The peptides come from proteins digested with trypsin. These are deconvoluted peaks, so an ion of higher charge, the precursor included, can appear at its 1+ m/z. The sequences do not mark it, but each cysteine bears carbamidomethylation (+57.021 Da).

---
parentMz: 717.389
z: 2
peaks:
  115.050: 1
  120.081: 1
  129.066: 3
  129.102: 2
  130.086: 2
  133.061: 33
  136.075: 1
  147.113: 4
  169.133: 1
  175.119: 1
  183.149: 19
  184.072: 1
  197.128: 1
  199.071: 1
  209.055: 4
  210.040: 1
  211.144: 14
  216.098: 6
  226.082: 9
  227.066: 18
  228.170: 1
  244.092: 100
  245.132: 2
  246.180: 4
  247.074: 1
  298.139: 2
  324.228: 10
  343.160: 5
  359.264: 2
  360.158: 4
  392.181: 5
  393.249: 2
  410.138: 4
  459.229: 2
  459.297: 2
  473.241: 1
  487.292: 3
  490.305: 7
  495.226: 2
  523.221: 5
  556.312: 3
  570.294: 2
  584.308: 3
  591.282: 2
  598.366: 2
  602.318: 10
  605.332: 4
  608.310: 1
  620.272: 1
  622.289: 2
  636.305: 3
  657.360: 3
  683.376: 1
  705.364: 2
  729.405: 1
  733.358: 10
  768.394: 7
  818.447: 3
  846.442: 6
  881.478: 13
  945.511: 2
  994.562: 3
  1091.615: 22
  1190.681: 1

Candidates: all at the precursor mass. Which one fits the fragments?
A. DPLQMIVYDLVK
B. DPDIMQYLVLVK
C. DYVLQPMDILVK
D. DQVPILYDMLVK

D, namely DQVPILYDMLVK. The matched b and y ions number 3 for A, 3 for B, 3 for C and 12 for D.

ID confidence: firm, 99%
Peak assignments:
- 147.113: y1+ +K
- 246.180: y2+ +V
- 359.264: y3+ +L
- 490.305: y4+ +M
- 605.332: y5+ +D
- 768.394: y6+ +Y
- 881.478: y7+ +L
- 994.562: y8+ +I
- 1091.615: y9+ +P
- 1190.681: y10+ +V
- 244.092: b2+ +DQ
- 343.160: b3+ +V
- 129.102: y1-H2O+
- 130.086: y1-NH3+
- 228.170: y2-H2O+
- 226.082: b2-H2O+
- 227.066: b2-NH3+
- 216.098: a2+
- 169.133: internal VP-CO
- 183.149: internal PI-CO
- 197.128: internal VP
- 211.144: internal PI
- 245.132: internal ML
- 247.074: internal DM
- 324.228: internal PIL
- 360.158: internal DML
- 392.181: internal LYD
- 410.138: internal YDM
- 459.229: internal DMLV
- 487.292: internal PILY
- 523.221: internal LYDM
- 602.318: internal PILYD
- 733.358: internal PILYDM
- 136.075: immonium Y